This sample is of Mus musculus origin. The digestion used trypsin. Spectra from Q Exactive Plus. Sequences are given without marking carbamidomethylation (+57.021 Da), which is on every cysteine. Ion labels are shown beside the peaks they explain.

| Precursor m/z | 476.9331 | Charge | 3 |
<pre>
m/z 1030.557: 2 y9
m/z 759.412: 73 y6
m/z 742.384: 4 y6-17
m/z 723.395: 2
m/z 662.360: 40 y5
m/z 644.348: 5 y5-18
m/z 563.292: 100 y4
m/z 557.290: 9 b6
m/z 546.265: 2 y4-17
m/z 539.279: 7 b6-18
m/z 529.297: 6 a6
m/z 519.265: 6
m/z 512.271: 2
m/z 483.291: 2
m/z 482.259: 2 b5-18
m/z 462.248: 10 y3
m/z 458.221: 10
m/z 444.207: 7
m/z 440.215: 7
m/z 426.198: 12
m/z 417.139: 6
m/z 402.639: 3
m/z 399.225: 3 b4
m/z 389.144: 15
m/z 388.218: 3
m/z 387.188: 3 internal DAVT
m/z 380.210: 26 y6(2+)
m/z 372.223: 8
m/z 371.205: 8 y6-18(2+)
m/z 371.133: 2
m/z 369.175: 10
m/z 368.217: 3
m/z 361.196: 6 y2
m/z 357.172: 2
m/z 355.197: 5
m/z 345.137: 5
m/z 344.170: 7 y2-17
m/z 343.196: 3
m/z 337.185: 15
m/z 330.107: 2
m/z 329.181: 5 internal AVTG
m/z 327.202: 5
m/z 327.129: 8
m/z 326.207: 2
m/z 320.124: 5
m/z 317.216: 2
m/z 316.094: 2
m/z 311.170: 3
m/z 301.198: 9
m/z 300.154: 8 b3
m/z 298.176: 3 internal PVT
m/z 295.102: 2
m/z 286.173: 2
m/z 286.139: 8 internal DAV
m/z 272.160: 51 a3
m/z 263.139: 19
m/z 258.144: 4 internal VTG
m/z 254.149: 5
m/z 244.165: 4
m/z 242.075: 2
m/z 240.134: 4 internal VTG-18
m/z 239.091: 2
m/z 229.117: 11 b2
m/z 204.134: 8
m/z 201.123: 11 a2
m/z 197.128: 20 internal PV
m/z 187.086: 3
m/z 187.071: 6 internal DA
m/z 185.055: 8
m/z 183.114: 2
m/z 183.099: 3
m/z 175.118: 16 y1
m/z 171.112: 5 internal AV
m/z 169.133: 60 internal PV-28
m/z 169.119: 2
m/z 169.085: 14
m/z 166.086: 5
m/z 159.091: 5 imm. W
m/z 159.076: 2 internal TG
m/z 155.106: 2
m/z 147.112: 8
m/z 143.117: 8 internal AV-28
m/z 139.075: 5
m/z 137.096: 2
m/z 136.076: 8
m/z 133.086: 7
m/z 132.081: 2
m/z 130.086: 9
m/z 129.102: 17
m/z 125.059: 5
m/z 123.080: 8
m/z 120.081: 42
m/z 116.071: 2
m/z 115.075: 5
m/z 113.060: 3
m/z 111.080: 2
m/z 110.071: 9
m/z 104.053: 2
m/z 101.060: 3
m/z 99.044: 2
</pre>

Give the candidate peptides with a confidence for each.
1. IDAVTGIPVTTWR: 0.99

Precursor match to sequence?
The theoretical m/z is 476.9330, which gives an error of +0.1 ppm.